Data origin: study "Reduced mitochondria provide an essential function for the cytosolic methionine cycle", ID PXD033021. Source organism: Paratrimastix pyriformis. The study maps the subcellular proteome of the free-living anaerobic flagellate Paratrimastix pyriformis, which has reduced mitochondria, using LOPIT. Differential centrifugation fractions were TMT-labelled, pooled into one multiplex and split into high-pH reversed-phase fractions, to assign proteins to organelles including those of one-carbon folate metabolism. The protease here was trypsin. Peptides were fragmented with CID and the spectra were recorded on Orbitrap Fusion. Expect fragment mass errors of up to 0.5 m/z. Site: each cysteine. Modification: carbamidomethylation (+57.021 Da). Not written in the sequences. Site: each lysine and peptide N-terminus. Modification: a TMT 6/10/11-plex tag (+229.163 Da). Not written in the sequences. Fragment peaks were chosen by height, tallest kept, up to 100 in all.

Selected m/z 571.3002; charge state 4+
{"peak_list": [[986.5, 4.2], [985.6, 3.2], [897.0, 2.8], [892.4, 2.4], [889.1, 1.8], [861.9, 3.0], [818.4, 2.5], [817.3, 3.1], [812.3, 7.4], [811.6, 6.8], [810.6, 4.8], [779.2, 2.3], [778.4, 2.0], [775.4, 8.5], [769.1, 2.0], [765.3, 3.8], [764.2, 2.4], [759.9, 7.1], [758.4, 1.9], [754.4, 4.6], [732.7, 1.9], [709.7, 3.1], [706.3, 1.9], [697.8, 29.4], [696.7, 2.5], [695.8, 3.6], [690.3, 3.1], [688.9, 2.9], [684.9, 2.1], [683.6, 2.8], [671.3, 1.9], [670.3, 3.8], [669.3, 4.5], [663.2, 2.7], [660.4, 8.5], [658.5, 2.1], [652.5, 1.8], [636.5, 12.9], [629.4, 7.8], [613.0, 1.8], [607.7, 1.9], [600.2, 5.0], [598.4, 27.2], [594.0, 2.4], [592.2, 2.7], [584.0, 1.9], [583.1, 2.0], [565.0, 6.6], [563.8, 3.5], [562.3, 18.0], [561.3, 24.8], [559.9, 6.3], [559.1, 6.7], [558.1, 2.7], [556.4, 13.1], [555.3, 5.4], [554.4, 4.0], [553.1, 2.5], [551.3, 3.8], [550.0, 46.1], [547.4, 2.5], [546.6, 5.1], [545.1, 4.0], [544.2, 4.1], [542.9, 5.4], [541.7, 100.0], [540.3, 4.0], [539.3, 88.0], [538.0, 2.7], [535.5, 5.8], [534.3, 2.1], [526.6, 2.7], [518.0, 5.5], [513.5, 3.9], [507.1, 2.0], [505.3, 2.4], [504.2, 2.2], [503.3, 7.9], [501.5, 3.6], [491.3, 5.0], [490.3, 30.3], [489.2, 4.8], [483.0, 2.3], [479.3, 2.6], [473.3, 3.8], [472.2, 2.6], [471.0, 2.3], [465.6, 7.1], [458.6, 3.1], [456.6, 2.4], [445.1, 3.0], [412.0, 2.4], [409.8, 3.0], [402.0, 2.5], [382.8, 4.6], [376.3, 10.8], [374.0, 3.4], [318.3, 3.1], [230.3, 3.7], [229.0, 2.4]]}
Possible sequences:
* CCITGAHDLHIDVANK | 99%
Modified residues: only the fixed ones; Molecular formula: C91[13C]8H162N26[15N]2O29S2; Mass error: +0.2 ppm; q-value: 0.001; Source protein: Pyruvate, phosphate dikinase (PPDK, A0SNX6); Residues: 460-475; Protein's organism: Paratrimastix pyriformis; Stretches of unproven order: C1-C2, I3-A6, H7-H10
What each peak is:
y1 376.3
y2 490.3
y3 561.3
y4 660.4
y5 775.4
b2 550.0
b6 892.4
b10++ 697.8
b12+++ 541.7
b14+++ 598.4
b15+++ 636.5
y2 iso1 491.3